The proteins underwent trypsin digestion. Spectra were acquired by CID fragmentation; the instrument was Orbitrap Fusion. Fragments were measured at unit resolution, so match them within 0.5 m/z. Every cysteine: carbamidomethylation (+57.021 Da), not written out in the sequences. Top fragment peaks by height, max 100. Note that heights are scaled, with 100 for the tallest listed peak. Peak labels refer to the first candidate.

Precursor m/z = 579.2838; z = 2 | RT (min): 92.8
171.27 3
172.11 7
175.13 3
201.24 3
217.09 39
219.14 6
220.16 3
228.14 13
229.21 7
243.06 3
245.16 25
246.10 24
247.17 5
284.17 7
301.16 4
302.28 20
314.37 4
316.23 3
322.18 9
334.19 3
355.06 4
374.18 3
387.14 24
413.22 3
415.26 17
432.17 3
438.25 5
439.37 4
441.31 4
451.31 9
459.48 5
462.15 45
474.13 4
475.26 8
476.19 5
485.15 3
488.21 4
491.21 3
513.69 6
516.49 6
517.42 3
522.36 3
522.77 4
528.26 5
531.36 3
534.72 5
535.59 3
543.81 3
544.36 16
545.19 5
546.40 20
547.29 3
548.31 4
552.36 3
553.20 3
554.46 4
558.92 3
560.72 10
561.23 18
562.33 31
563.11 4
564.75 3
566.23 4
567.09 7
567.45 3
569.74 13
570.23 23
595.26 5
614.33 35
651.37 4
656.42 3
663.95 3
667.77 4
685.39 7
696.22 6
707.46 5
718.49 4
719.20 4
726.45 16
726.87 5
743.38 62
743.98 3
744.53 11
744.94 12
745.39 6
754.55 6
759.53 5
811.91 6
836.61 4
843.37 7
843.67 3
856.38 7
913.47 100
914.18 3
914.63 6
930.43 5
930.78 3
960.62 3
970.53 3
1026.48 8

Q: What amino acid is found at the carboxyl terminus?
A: Arginine, i.e. R.

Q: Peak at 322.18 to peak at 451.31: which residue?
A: Measured gap 129.13 versus residue mass 129.04: a match to glutamate (E).

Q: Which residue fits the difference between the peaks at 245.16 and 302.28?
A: The peaks are 57.12 apart, matching glycine (G) with residue mass 57.02.

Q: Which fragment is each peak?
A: 175.13 [y1 +R], 322.18 [y2 +F], 451.31 [y3 +E], 614.33 [y4 +Y], 743.38 [y5 +E], 856.38 [y6 +L], 913.47 [y7 +G], 1026.48 [y8 +L], 245.16 [b2 +ML], 302.28 [b3 +G], 415.26 [b4 +L], 544.36 [b5 +E], 707.46 [b6 +Y], 228.14 [b2-NH3], 284.17 [b3-H2O], 217.09 [a2], 570.23 [p-H2O(2+)], 545.19 [b5 M+1]

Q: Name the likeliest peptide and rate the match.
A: MLGLEYEFR
Match probability: 0.99

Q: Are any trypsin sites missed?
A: No site was missed.

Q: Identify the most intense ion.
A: The peak at m/z 913.47 belongs to y7, i.e. the last 7 residues (GLEYEFR), charge 1+.

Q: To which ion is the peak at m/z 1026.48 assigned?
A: That peak, m/z 1026.48, is y8: the last 8 residues (LGLEYEFR), charge 1+.